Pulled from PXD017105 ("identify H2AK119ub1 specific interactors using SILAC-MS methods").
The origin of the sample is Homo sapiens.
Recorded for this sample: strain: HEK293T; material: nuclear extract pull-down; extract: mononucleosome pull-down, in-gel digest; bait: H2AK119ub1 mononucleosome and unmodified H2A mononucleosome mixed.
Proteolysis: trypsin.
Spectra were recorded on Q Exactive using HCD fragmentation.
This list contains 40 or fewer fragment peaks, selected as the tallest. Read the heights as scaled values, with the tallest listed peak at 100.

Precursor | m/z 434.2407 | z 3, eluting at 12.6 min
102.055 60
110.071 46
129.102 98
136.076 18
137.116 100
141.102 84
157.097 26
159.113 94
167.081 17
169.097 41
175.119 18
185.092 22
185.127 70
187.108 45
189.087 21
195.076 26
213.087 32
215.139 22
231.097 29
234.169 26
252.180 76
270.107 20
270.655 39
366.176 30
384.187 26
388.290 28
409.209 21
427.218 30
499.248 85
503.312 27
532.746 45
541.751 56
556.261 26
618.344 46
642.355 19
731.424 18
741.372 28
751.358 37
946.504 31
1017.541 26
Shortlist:
1. VSPAGGTLDDK(+8)PK(+8), 0.99
Formula: C43[13C]12H93N11[15N]4O20
Calculated mass: 1299.7005 Da
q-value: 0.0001
Fragment matches:
ion	m/z
y1-H2O	137.116
a2	159.113
b2-H2O	169.097
b2	187.108
y2-H2O	234.169
y2	252.180
int(PAGGT)	384.187
y3	388.290
y4	503.312
y5	618.344
y6	731.424
y9	946.504
y10	1017.541